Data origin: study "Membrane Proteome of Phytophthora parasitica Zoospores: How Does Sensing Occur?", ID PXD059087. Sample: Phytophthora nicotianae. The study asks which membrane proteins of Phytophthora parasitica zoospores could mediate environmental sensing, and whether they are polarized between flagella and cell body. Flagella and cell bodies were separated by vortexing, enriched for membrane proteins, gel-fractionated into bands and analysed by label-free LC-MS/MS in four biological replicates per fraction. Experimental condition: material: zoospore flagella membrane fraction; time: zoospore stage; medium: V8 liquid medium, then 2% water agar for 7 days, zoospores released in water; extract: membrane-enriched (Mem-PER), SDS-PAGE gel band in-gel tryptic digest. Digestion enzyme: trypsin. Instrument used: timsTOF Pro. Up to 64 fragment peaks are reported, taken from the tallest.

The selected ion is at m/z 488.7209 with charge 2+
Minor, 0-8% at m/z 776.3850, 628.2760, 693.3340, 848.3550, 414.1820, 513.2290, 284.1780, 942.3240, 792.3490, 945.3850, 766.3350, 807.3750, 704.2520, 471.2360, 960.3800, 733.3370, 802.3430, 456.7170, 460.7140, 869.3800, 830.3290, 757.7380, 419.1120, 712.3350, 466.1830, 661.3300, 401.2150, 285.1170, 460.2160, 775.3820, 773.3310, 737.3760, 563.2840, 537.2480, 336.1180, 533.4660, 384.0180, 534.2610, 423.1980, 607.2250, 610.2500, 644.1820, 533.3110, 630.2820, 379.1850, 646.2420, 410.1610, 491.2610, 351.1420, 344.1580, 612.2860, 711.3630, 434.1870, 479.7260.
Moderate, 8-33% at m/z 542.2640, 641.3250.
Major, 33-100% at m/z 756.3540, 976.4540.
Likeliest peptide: GYDVEEHK (95%)
Mods: none | Formula: C42H61N11O16 | Error: -2.6 ppm | Bond coverage: 5 of 7 | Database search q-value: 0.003 | Measured neutral mass: 975.427 Da | Order not fixed by the main ion series: E5-H7
Fragment ions: y6 at 756.3540; y4 at 542.2640; y5 at 641.3250; a7 at 802.3430; b7 at 830.3290; y7(2+) at 460.2160; b3 at 336.1180; precursor-H2O(2+) at 479.7260